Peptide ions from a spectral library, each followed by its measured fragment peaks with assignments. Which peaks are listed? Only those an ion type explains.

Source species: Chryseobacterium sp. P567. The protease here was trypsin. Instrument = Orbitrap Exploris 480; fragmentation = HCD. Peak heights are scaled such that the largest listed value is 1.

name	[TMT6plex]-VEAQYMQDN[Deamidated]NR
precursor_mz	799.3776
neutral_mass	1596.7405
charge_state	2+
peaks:
mz = 112.09; I = 0.02; id = Imm-R-NH3
mz = 136.08; I = 0.02; id = Imm-Y
mz = 158.09; I = 0.02; id = y1-NH3
mz = 175.12; I = 0.11; id = y1
mz = 230.17; I = 0.17; id = cleaved tag
mz = 271.15; I = 0.01; id = y2-H2O
mz = 272.14; I = 0.14; id = y2-NH3
mz = 289.16; I = 1.00; id = y2
mz = 301.24; I = 0.08; id = a1
mz = 329.24; I = 0.10; id = b1
mz = 386.18; I = 0.05; id = y3-H2O
mz = 387.16; I = 0.03; id = y3-NH3
mz = 404.19; I = 0.18; id = y3
mz = 430.29; I = 0.03; id = a2
mz = 458.28; I = 0.14; id = b2
mz = 501.32; I = 0.02; id = a3
mz = 519.22; I = 0.01; id = y4
mz = 529.32; I = 0.09; id = b3
mz = 629.38; I = 0.04; id = a4
mz = 657.38; I = 0.20; id = b4
mz = 790.37; I = 0.01; id = precursor-H2O²⁺
mz = 790.86; I = 0.03; id = precursor-NH3²⁺
mz = 792.44; I = 0.04; id = a5
mz = 820.44; I = 0.15; id = b5
mz = 941.38; I = 0.02; id = y7
mz = 951.48; I = 0.07; id = b6
mz = 1051.54; I = 0.01; id = a7
mz = 1069.44; I = 0.01; id = y8
mz = 1079.54; I = 0.04; id = b7
mz = 1140.47; I = 0.04; id = y9
mz = 1194.57; I = 0.12; id = b8
mz = 1269.52; I = 0.05; id = y10
mz = 1292.57; I = 0.02; id = b9-NH3
mz = 1309.59; I = 0.22; id = b9
END
Reliability: 99%

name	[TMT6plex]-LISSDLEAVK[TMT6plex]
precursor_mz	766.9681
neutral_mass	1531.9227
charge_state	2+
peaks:
mz = 230.17; I = 1.00; id = cleaved tag
mz = 315.26; I = 0.27; id = a1
mz = 343.25; I = 0.58; id = b1
mz = 376.28; I = 0.66; id = y1
mz = 403.18; I = 0.02; id = internal-ISSD
mz = 428.34; I = 0.07; id = a2
mz = 456.34; I = 0.30; id = b2
mz = 475.34; I = 0.18; id = y2
mz = 543.37; I = 0.12; id = b3
mz = 546.38; I = 0.29; id = y3
mz = 602.41; I = 0.02; id = a4
mz = 630.40; I = 0.05; id = b4
mz = 675.42; I = 0.16; id = y4
mz = 745.43; I = 0.48; id = b5
mz = 757.96; I = 0.16; id = precursor-H2O²⁺
mz = 788.51; I = 0.33; id = y5
mz = 830.52; I = 0.02; id = a6
mz = 858.51; I = 0.13; id = b6
mz = 903.54; I = 0.09; id = y6
mz = 987.55; I = 0.30; id = b7
mz = 990.56; I = 0.14; id = y7
mz = 1030.60; I = 0.02; id = a8
mz = 1058.59; I = 0.29; id = b8
mz = 1077.60; I = 0.37; id = y8
mz = 1129.67; I = 0.02; id = a9
mz = 1157.66; I = 0.21; id = b9
mz = 1190.69; I = 0.28; id = y9
END
Reliability: 99%

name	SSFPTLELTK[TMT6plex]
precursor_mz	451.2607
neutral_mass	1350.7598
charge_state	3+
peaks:
mz = 120.08; I = 0.89; id = Imm-F
mz = 147.08; I = 0.13; id = a2
mz = 157.06; I = 0.02; id = b2-H2O
mz = 171.11; I = 0.13; id = internal-PT-CO
mz = 175.07; I = 0.09; id = b2
mz = 181.10; I = 0.24; id = internal-PT-H2O
mz = 187.14; I = 0.12; id = internal-TL-CO
mz = 197.13; I = 0.06; id = internal-TL-H2O
mz = 199.11; I = 0.21; id = internal-PT
mz = 215.14; I = 0.13; id = internal-TL
mz = 217.13; I = 0.02; id = internal-FP-CO
mz = 225.12; I = 0.02; id = internal-LE-H2O
mz = 230.16; I = 0.02; id = y2-H2O²⁺
mz = 230.17; I = 0.17; id = cleaved tag
mz = 239.17; I = 0.06; id = y2²⁺
mz = 243.13; I = 0.06; id = internal-LE
mz = 245.13; I = 0.02; id = internal-FP
mz = 286.70; I = 0.01; id = y3-H2O²⁺
mz = 294.18; I = 0.11; id = internal-PTL-H2O
mz = 304.13; I = 0.15; id = b3-H2O
mz = 312.19; I = 0.06; id = internal-PTL
mz = 322.14; I = 0.03; id = b3
mz = 328.17; I = 0.05; id = internal-FPT-H2O
mz = 344.18; I = 0.02; id = internal-TLE
mz = 346.18; I = 0.04; id = internal-FPT
mz = 376.28; I = 0.74; id = y1
mz = 407.77; I = 0.01; id = y5-H2O²⁺
mz = 441.23; I = 0.14; id = internal-PTLE
mz = 459.31; I = 0.04; id = y2-H2O
mz = 477.32; I = 1.00; id = y2
mz = 502.23; I = 0.05; id = b5-H2O
mz = 506.81; I = 0.02; id = y7-H2O²⁺
mz = 520.24; I = 0.02; id = b5
mz = 554.32; I = 0.02; id = internal-PTLEL
mz = 572.40; I = 0.09; id = y3-H2O
mz = 590.41; I = 0.33; id = y3
mz = 605.33; I = 0.02; id = a6
mz = 615.31; I = 0.04; id = b6-H2O
mz = 633.32; I = 0.01; id = b6
mz = 701.44; I = 0.13; id = y4-H2O
mz = 719.45; I = 0.15; id = y4
mz = 814.52; I = 0.05; id = y5-H2O
mz = 832.53; I = 0.05; id = y5
mz = 915.57; I = 0.04; id = y6-H2O
mz = 933.58; I = 0.04; id = y6
END
Reliability: 99%